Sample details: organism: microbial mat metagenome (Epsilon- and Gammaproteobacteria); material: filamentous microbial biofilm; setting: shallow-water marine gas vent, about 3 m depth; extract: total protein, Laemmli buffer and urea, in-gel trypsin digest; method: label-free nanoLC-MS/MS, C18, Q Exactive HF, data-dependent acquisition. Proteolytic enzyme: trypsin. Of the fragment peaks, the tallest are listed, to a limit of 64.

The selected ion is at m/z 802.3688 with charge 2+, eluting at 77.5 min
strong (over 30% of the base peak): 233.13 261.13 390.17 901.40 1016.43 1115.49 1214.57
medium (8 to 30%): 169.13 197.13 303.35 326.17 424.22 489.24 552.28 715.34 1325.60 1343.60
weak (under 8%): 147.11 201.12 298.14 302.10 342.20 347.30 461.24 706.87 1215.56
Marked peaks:
m/z 147.11: y1 +K
m/z 424.22: y3 +NY
m/z 552.28: y4 +Q
m/z 715.34: y5 +Y
m/z 901.40: y7 +GE
m/z 1016.43: y8 +D
m/z 1115.49: y9 +V
m/z 1214.57: y10 +V
m/z 1343.60: y11 +E
m/z 261.13: b2 +M[+15.9949]L
m/z 390.17: b3 +E
m/z 489.24: b4 +V
m/z 1325.60: y11-H2O
m/z 197.13: b2-CH4SO
m/z 326.17: b3-CH4SO
m/z 233.13: a2
m/z 461.24: a4
m/z 302.10: internal-DGE
m/z 342.20: internal-LEV
Peptide candidates:
1) M[+15.9949]LEVVDGEYQNYK	secure, 99%
Mods: oxidation on M1
Calculated mass: 1602.7236 Da
Precursor error: -0.3 ppm
Matched intensity: 90%